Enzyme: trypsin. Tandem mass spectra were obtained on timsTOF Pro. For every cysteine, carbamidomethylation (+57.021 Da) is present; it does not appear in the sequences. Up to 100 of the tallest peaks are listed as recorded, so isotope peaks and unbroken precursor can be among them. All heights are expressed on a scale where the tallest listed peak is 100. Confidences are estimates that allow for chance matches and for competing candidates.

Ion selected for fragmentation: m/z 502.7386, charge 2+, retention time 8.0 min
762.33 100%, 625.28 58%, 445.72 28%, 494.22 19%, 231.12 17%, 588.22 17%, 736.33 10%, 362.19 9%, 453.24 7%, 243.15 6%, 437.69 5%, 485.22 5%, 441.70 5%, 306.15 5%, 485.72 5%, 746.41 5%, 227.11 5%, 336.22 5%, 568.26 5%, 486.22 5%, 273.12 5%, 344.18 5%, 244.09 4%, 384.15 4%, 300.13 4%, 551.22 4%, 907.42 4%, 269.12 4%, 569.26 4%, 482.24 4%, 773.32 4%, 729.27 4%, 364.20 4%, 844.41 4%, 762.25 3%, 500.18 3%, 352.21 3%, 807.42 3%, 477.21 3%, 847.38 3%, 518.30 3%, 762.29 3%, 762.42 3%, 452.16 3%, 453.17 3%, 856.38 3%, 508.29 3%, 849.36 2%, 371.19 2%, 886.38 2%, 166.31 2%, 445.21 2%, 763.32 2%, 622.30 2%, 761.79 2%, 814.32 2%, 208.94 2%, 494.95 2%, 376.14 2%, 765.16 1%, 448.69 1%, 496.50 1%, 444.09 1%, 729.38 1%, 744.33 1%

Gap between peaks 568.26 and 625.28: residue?
Gap of 57.02 observed, consistent with residue mass 57.02 for glycine (G).

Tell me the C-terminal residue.
Arginine (R)

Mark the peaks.
568.26,y4
625.28,y5 +G
762.33,y6 +H
445.72,y7++ +K
243.15,b2 +NK
273.12,y2-NH3
551.22,y4-NH3
744.33,y6-H2O
362.19,b3-H2O
352.21,a3
494.22,p-NH3++
569.26,y4 iso1

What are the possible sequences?
NKHGFMDR - almost certain, 98%

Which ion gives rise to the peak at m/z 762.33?
The peak at m/z 762.33 is assigned to y6, which represents the last 6 residues (HGFMDR), charge 1+.

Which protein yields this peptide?
Large ribosomal subunit protein bL34 (rpmH, A0A1B2U1E7), residues 15 to 22.

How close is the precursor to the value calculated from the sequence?
Calc. m/z 502.7402, error -3.1 ppm.

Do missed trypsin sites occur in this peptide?
1, on the C-terminal side of K2.